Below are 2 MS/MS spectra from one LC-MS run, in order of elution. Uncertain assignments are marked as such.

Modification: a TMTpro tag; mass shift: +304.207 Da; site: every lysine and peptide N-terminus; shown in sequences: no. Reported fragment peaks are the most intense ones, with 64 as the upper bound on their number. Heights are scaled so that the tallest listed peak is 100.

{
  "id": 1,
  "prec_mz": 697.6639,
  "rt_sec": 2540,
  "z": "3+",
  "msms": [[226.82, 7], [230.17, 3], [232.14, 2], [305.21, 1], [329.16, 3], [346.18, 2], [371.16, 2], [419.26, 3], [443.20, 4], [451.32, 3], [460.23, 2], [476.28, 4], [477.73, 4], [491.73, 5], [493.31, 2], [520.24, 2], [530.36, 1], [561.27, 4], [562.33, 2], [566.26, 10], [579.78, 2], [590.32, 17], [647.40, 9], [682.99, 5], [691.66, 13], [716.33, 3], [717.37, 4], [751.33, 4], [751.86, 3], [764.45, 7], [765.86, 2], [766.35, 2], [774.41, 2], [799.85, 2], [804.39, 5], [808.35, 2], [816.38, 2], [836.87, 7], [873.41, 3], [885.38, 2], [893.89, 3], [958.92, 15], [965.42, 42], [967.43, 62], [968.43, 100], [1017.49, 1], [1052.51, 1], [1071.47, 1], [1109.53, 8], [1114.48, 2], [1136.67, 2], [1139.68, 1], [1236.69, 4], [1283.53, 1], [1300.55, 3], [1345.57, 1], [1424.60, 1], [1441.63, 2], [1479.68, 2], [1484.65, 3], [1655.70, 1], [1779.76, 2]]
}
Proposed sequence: NGNPSGEGFTSGVTNNGR + a sodium ion in place of a proton (+21.982 Da) (site open)
Conf.: probable
Also possible: none close
Peak labels:
* 232.14 = y2
* 305.21 = whole tag
* 329.16 = y3-NH3
* 346.18 = y3
* 419.26 = b1
* 443.20 = y4-NH3
* 460.23 = y4
* 476.28 = b2
* 561.27 = y5
* 562.33 = a3
* 590.32 = b3
* 691.66 = precursor-H2O+++
* 717.37 = y7
* 751.33 = y15++
* 774.41 = b5
* 799.85 = y16-NH3++
* 804.39 = y8
* 808.35 = y16++
* 836.87 = y17++
* 965.42 = b7-NH3
* 1052.51 = y10
* 1109.53 = y11
* 1300.55 = y13-NH3
* 1484.65 = y15-NH3
* 1655.70 = y17-NH3

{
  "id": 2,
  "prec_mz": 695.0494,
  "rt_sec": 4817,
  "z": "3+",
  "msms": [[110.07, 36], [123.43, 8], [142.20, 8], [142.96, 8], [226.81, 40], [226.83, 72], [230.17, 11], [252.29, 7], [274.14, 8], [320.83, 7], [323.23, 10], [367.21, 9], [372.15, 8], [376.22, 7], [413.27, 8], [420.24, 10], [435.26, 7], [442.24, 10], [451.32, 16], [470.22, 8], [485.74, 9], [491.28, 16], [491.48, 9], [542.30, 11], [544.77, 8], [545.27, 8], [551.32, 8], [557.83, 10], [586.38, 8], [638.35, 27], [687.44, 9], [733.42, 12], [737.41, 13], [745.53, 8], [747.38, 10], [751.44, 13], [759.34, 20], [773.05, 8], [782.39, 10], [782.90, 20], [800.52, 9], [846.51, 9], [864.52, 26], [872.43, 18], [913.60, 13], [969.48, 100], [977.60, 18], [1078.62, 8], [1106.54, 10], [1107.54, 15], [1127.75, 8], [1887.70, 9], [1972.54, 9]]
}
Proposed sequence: M(ox)VVTLIHPIAMDD(-h2o)GLR
Conf.: likely
Also possible: M(ox)VVTLIHPIAMD(-h2o)DGLR, unlikely
Peak labels (top candidate):
* 110.07 = immonium H
* 442.24 = y4
* 544.77 = y10-H2O++
* 545.27 = y10-NH3++
* 551.32 = b2
* 557.83 = b7++
* 687.44 = b4-CH4SO
* 733.42 = b4-H2O
* 751.44 = b4
* 759.34 = y7
* 800.52 = b5-CH4SO
* 846.51 = b5-H2O
* 864.52 = b5
* 872.43 = y8
* 913.60 = b6-CH4SO
* 969.48 = y9
* 977.60 = b6
* 1106.54 = y10

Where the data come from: Proteins were digested with trypsin. Measured on Orbitrap Fusion Lumos.